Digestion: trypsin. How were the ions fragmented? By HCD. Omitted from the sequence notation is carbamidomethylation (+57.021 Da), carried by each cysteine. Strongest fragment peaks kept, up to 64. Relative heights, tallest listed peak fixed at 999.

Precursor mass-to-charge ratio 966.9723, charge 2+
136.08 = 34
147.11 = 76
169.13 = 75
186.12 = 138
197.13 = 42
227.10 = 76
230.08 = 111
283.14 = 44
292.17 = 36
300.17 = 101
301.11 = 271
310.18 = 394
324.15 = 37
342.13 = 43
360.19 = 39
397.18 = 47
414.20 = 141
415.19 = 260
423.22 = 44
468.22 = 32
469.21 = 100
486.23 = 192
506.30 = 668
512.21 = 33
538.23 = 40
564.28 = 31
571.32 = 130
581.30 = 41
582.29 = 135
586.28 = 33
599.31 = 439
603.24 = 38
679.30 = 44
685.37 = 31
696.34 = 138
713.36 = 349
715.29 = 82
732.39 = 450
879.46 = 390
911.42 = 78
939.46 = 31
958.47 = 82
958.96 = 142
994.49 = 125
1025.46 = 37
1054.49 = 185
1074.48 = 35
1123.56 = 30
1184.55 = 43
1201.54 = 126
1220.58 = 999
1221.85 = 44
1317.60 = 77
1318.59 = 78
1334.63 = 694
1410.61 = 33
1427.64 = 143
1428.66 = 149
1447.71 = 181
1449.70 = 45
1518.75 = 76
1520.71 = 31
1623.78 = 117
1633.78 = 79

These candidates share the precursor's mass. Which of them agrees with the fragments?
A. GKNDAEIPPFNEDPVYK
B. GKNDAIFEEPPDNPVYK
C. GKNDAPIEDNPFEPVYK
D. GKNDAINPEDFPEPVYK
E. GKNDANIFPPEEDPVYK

Best fit: D

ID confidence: 0.99
Annotated peaks: immonium Y at 136.08, y_1 at 147.11, internal PV-CO at 169.13, b_2 at 186.12, internal PV at 197.13, internal PE at 227.10, internal ND at 230.08, b_3-NH3 at 283.14, y_2-H2O at 292.17, b_3 at 300.17, internal NDA at 301.11, y_2 at 310.18, internal PEP at 324.15, internal PED at 342.13, internal PVY at 360.19, b_4-H2O at 397.18, internal NDAI at 414.20, b_4 at 415.19, internal PEPV at 423.22, b_5-H2O at 468.22, b_5-NH3 at 469.21, b_5 at 486.23, y_4 at 506.30, a_6 at 571.32, b_6-H2O at 581.30, b_6-NH3 at 582.29, b_6 at 599.31, b_7-NH3 at 696.34, b_7 at 713.36, internal PEDFPE at 715.29, y_6 at 732.39, y_7 at 879.46, b_9 at 939.46, prec-NH3 2+ at 958.47, y_8 at 994.49, b_10 at 1054.49, b_11 at 1201.54, y_10 at 1220.58, y_11-NH3 at 1317.60, y_11 at 1334.63, b_13-NH3 at 1410.61, b_13 at 1427.64, y_12 at 1447.71, y_13 at 1518.75, b_15 at 1623.78, y_14 at 1633.78